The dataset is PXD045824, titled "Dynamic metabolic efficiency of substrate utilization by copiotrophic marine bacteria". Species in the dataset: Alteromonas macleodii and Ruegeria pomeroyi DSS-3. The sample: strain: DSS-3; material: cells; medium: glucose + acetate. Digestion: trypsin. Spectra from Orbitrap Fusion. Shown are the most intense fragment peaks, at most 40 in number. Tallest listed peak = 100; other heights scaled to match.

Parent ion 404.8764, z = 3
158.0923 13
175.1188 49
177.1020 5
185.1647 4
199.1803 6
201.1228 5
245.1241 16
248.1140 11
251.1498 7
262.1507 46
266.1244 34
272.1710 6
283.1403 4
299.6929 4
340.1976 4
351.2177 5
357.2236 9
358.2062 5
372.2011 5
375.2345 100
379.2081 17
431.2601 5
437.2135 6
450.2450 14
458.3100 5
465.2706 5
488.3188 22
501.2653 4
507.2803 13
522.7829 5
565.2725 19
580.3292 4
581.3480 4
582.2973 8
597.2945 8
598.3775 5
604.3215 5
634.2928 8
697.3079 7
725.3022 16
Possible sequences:
- GAHLADC[+57.0215]LLSR: confident, 99%
Modifications: carbamidomethylation on C7
Chemical formula: C50H85N17O16S
Monoisotopic mass: 1211.6081 Da
Error: -0.6 ppm
Intensity explained: 77%
Backbone bonds with an ion: 8 of 10
Taxon: Ruegeria pomeroyi
Precursor neutral mass: 1211.607 Da
Assignments: 158.09 [y1-NH3], 175.12 [y1], 201.12 [LS internal], 245.12 [y2-NH3], 248.11 [b3-H2O], 251.15 [HL internal], 262.15 [y2], 266.12 [b3], 283.14 [b6^2], 357.22 [y3-H2O], 358.21 [y3-NH3], 375.23 [y3], 379.21 [b4], 437.21 [HLAD internal], 450.25 [b5], 488.32 [y4], 565.27 [b6], 697.31 [a7], 725.30 [b7]